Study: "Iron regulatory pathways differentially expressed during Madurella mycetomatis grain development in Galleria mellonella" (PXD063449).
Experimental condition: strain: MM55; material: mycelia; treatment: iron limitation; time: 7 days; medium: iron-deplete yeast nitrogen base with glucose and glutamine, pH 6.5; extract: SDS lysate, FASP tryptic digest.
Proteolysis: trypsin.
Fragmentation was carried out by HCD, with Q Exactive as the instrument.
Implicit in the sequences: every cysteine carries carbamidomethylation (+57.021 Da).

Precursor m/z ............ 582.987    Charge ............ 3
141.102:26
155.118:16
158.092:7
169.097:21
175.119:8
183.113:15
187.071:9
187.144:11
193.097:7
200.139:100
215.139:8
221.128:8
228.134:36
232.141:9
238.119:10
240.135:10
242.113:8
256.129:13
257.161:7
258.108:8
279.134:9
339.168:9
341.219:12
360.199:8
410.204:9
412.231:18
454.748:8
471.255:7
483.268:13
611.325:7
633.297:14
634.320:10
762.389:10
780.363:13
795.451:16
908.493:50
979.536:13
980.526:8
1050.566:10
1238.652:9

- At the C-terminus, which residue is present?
  It is lysine (K).

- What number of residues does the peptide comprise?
  Peptide length = 17 residues.

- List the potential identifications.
  1) NILPASTAAPSLQAHQK: 0.99

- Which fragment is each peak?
  a2 200.139, y8 908.493, b2 228.134, internal-PA-CO 141.102, internal-PA 169.097, y3 412.231, y9 979.536, y4 483.268, internal-PAS 256.129, b3 341.219, internal-AAP 240.135, y10 1050.566, internal-PAS-H2O 238.119, y12 1238.652, y8++ 454.748, y5 611.325, y2-H2O 257.161